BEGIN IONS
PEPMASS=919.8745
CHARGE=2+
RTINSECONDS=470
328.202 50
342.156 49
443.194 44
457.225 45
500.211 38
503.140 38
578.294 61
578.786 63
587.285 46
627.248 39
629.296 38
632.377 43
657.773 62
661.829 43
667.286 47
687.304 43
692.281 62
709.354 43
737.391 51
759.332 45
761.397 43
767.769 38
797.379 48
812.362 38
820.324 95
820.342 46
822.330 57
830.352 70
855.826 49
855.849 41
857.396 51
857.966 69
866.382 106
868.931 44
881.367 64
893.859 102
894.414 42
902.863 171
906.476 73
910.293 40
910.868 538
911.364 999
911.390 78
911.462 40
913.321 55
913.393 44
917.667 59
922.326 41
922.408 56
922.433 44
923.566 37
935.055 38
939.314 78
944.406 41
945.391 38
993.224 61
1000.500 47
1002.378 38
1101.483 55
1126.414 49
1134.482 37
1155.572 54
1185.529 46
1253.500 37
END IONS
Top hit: QAKEEEDNHMEYC[Carbamidomethyl]R - 0.90
Error: -0.8 ppm
Bond coverage: 6 of 13
Observed mass: 1837.734 Da
Peaks accounted for:
ion	m/z
b3	328.202
y4	627.248
y12^2	820.324
b7	830.352
y13^2	855.849
p-H2O^2	910.868
p-NH3^2	911.364
b8	944.406

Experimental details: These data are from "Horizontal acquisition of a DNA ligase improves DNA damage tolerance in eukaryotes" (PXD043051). The biological source of the sample is Adineta vaga. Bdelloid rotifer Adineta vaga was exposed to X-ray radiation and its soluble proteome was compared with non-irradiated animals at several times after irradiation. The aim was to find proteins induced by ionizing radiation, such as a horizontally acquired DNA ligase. Experimental condition: material: whole animal soluble protein extract. Digestion was done with trypsin. The spectra were recorded on timsTOF Pro.